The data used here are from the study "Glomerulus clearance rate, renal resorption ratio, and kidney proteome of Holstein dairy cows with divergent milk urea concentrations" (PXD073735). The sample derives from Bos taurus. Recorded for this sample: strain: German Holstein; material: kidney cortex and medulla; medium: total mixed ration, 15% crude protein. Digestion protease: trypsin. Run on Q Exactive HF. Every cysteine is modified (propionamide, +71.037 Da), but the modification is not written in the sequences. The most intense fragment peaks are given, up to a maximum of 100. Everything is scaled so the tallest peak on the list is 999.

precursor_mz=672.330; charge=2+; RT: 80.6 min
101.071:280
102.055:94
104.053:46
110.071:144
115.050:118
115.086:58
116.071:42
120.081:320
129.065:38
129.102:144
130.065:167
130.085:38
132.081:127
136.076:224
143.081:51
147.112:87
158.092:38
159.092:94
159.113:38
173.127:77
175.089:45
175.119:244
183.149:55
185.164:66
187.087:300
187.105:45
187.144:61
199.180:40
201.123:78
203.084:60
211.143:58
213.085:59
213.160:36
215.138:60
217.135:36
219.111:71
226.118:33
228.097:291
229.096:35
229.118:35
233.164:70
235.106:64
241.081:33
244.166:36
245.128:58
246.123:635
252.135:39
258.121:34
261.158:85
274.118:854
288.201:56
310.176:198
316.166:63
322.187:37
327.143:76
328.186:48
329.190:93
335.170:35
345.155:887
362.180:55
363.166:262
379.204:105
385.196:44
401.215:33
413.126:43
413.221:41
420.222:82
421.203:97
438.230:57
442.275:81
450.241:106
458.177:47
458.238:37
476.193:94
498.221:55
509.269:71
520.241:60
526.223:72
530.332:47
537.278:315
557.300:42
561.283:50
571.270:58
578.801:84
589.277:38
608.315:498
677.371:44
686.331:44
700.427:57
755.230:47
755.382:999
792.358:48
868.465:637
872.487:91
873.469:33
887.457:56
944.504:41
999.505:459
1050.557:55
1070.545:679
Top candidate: SWAMLFASAGFR, probability 99%
Elemental formula: C63H90N16O15S; Calculated mass: 1342.6492 Da; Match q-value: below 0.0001; From protein: Lambda-crystallin homolog (CRYL1, Q8SPX7); Taxon: Bos taurus; Residues the ladder does not order: S1-W2
Annotated peaks:
* 101.071 = int(AG-CO)
* 104.053 = immonium M
* 120.081 = immonium F
* 129.065 = int(AG)
* 158.092 = y1-NH3
* 159.092 = immonium W
* 175.089 = int(AM-CO)
* 175.119 = y1
* 203.084 = int(AM)
* 219.111 = int(FA)
* 233.164 = int(LF-CO)
* 246.123 = a2
* 258.121 = int(WA)
* 261.158 = int(LF)
* 274.118 = b2
* 316.166 = int(AML)
* 322.187 = y2
* 327.143 = b3-H2O
* 345.155 = b3
* 362.180 = y3-NH3
* 363.166 = int(SAGF)
* 379.204 = y3
* 450.241 = y4
* 476.193 = b4
* 537.278 = y5
* 561.283 = a5
* 571.270 = b5-H2O
* 589.277 = b5
* 608.315 = y6
* 755.382 = y7
* 868.465 = y8
* 999.505 = y9
* 1070.545 = y10